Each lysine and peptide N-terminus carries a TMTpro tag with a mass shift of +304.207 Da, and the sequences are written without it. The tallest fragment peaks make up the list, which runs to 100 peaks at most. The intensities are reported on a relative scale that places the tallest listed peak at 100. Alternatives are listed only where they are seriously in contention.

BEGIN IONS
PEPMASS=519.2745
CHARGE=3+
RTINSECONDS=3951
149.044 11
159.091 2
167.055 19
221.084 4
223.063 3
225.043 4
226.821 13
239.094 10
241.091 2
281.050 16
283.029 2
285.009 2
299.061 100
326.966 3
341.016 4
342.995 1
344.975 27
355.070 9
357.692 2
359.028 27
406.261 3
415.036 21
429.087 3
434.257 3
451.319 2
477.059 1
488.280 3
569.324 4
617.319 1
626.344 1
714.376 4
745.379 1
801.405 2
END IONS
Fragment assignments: 488.28 (y4), 617.32 (y5 +E), 714.38 (y6 +P), 357.69 (y6++), 801.41 (y7 +S), 406.26 (b1 +T), 569.32 (b2 +Y), 159.09 (Imm-W)
Shortlist:
* TYWSPEAIER (90%)
Modifications: only the fixed ones; Formula: C65[13C]7H107N15[15N]2O21; Theoretical neutral mass: 1554.8003 Da; Precursor error: +0.9 ppm; Explained intensity: 6%; Bond coverage: 6 of 9; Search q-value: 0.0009; Measured neutral mass: 1554.802 Da; Order taken from the database: A7-R10

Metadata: Proteins were subjected to digestion with trypsin. Recorded on Orbitrap Fusion Lumos.